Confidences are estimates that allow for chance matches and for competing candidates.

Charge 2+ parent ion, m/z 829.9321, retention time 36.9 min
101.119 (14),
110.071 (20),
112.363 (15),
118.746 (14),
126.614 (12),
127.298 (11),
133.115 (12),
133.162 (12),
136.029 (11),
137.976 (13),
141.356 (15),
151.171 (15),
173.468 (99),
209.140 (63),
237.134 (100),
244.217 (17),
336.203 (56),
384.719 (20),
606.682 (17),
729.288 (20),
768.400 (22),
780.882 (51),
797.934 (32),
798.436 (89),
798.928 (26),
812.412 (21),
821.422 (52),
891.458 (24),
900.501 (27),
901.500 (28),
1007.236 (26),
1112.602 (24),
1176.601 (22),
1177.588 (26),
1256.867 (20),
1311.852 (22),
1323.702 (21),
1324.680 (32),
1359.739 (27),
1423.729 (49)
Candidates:
1. HVVFGEVVQGM[Oxidation]DVVK - 90%
PTMs: oxidation on M11 | Mass error: -0.1 ppm | Share of listed intensity explained: 33% | Bonds covered: 4 of 14 | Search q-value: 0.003 | Protein: Peptidyl-prolyl cis-trans isomerase (ppi1, B6JYP9) | Residues: 124-138 | Measured neutral mass: 1657.850 Da | Order not fixed by the main ion series: H1-V2, G5-V7, V8-K15
Fragment matches: 891.458 -> y8+, 1176.601 -> y11+, 237.134 -> b2+, 336.203 -> b3+, 768.400 -> b7+, 209.140 -> a2+, 797.934 -> prec-CH4SO++, 821.422 -> prec-NH3++, 110.071 -> imm. H

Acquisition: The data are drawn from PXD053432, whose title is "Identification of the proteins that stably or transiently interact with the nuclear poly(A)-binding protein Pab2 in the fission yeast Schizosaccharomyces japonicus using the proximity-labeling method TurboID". Sample organism: Schizosaccharomyces japonicus. The study asks which proteins stably or transiently associate with the nuclear poly(A)-binding protein Pab2 in fission yeast Schizosaccharomyces japonicus, as part of work on Pab2's role in centromeric heterochromatin. Biotinylated proteins from a strain expressing Pab2-TurboID were compared with those from the untagged parental strain. Sample conditions: material: vegetative cells; genotype: parental strain (untagged); treatment: no bait (parental control); extract: streptavidin enrichment of biotinylated proteins. Proteolytic enzyme: trypsin. Run on Orbitrap Fusion, fragmented with HCD.